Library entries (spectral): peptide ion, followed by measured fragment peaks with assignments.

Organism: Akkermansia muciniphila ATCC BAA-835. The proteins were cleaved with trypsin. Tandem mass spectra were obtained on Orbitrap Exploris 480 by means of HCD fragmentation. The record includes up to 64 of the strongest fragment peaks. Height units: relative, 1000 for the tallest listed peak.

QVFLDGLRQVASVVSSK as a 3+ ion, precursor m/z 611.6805
```text
101.071(75) a1
110.072(32)
120.081(491) immonium F
129.102(112) y1-H2O
130.086(47) y1-NH3
136.075(52)
147.113(104) y1
155.118(35)
159.092(33)
182.129(194)
183.113(247)
187.108(154) internal-SV
200.139(405) a2
210.124(138) b2-H2O
211.107(32) b2-NH3
216.135(34) y2-H2O
228.134(139) b2
233.165(114) internal-FL-CO
234.144(157) y2
261.161(37) internal-FL
272.171(59)
321.176(244) y3
357.194(38) b3-H2O
358.174(105) b3-NH3
375.203(33) b3
376.189(38) internal-FLD
420.244(123) y4
471.264(29) b4-NH3
519.315(28) y5
530.807(50) y10^2
544.293(28)
585.306(93) b5-H2O
599.672(42)
600.003(61)
605.343(48) b11-H2O^2
605.675(784) prec-H2O^3
606.009(1000) prec-NH3^3
615.862(535) y12^2
639.850(50)
648.857(118) b12-H2O^2
664.367(32) y13-H2O^2
664.862(52) y13-NH3^2
673.375(688) y13^2
677.383(138) y7
689.384(68)
698.388(31) b13-H2O^2
721.407(34) y14-NH3^2
729.916(422) y14^2
747.923(34) b14-H2O^2
748.430(38) b14-H2O^2 isotope
776.452(33) y8
794.442(42) y15-H2O^2
794.942(62) y15-NH3^2
803.451(828) y15^2
852.982(72) y16^2
853.486(99) y16^2 isotope
887.461(30)
904.510(28) y9
912.501(34) b8-NH3
926.507(34)
1025.574(35)
1040.563(57)
1186.660(56)
1285.720(69)
```
Certainty: secure